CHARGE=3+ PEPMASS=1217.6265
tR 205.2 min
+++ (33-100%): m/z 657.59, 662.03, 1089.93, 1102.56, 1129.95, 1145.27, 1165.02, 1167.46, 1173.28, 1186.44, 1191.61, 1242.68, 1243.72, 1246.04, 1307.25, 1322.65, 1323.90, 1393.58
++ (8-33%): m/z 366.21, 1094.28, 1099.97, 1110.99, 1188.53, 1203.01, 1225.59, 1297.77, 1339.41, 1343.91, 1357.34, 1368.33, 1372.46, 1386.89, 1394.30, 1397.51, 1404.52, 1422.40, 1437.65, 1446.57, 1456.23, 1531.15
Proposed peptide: [TMT6plex]-GASPVPESSLTADLLSVDAFAAPSPASTAS[Phospho]PAK[TMT6plex]
Reliability: about even
Alternatives: none found
Fragment matches: y11 at 1322.65, y12 at 1393.58, b21(2+) at 1129.95, y11(2+) at 662.03, b22(2+) at 1165.02, b20(2+) at 1094.28, y10 at 1225.59, y26-H3PO4(2+) at 1343.91

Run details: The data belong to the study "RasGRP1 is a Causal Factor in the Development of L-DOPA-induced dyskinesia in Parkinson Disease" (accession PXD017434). Organism of origin: Mus musculus. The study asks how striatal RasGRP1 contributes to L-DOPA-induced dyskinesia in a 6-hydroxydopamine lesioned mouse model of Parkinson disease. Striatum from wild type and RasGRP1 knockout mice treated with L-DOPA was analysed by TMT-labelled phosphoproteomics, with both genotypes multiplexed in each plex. The sample: material: striatum; treatment: L-DOPA; extract: phosphopeptide enrichment (Fe-NTA). Proteins were proteolysed with trypsin. Note that the data were acquired on Orbitrap Fusion with CID fragmentation. Fragments were measured at unit resolution, so match them within 0.5 m/z.